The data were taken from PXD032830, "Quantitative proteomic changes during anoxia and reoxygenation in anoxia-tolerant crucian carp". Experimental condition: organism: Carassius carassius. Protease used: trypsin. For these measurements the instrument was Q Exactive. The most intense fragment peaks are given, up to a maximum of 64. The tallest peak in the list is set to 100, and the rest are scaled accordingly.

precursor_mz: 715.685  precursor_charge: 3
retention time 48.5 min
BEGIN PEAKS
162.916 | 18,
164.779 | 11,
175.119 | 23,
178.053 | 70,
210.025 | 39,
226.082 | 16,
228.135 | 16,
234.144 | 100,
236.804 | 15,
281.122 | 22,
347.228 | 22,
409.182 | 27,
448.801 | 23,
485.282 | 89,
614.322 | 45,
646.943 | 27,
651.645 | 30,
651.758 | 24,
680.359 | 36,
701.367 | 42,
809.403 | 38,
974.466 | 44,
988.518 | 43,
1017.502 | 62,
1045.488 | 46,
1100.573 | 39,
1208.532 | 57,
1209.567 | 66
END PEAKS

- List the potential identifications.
  RASAVESSEGAYKEAFDISK, firm

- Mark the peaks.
  234.144 is y2+, 347.228 is y3+, 680.359 is y6+, 809.403 is y7+, 1100.573 is y9+, 485.282 is b5+, 614.322 is b6+, 701.367 is b7+, 974.466 is b10+, 1045.488 is b11+

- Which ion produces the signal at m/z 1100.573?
  m/z 1100.573 is labelled y9+, which refers to the last 9 residues (YKEAFDISK), charge 1+.

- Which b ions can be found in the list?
  b5, b6, b7, b10 and b11.

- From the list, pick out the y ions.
  y2, y3, y6, y7 and y9.

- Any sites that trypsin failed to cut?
  The count is 2, after R1 and K13.